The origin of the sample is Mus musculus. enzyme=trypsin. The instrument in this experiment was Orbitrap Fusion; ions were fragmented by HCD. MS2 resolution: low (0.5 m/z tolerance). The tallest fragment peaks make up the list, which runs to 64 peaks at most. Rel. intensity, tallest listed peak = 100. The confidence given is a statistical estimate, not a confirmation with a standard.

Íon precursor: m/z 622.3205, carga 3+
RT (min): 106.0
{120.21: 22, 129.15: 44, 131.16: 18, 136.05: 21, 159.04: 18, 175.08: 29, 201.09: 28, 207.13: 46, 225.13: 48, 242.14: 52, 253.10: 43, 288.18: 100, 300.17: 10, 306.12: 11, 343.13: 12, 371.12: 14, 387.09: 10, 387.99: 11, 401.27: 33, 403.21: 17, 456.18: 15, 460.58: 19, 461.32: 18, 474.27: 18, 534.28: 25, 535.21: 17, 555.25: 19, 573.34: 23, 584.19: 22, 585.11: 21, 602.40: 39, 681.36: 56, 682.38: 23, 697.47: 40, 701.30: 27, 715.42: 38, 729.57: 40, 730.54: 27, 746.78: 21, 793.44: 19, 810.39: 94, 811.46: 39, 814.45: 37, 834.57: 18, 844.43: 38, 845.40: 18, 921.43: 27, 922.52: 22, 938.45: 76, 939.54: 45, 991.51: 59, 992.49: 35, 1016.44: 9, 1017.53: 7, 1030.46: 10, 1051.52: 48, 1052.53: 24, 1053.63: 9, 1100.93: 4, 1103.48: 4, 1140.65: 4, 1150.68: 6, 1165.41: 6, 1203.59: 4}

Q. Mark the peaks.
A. 175.08 -> y1, 288.18 -> y2, 403.21 -> y3, 534.28 -> y4, 681.36 -> y5, 810.39 -> y6, 938.45 -> y7, 1051.52 -> y8, 1150.68 -> y9, 242.14 -> b2, 602.40 -> b6, 715.42 -> b7, 814.45 -> b8, 793.44 -> y6-NH3, 921.43 -> y7-NH3, 225.13 -> b2-NH3, 120.21 -> Imm-F, 682.38 -> y5 13C, 811.46 -> y6 13C, 939.54 -> y7 13C, 1052.53 -> y8 13C

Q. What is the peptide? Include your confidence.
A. IQSSADLVIQEFMDLR [confident]

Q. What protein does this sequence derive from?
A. Dystonin (Dst, Q91ZU6), residues 1388 to 1403.

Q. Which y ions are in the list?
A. y1, y2, y3, y4, y5, y6, y7, y8 and y9.